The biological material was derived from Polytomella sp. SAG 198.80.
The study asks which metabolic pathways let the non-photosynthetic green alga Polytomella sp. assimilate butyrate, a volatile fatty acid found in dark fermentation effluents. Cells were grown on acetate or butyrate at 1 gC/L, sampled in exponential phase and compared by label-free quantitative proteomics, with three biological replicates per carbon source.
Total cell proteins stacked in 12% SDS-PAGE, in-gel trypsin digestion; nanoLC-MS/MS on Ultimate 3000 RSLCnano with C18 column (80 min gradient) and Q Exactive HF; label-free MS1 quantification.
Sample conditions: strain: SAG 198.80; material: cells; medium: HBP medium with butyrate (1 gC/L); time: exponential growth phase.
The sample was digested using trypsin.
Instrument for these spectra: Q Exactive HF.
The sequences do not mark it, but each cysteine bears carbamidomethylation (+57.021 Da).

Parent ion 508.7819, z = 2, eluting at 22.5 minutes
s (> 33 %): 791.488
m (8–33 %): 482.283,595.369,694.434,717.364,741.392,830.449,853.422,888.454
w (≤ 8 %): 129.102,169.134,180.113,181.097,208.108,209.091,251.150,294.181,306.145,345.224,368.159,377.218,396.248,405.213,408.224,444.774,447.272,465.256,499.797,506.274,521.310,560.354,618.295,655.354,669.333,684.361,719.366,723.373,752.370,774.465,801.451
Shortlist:
#1 KFGYINFK (prob. 90%)
Modifications: none
Monoisotopic mass: 1015.5491 Da
Error: +0.1 ppm
Bonds covered: 6 of 7
Neutral mass: 1015.549 Da
Interpreted peaks:
294.18: y_2
408.22: y_3
521.31: y_4
684.36: y_5
741.39: y_6
888.45: y_7
723.37: b_6
129.10: y_1-H2O
853.42: b_7-NH3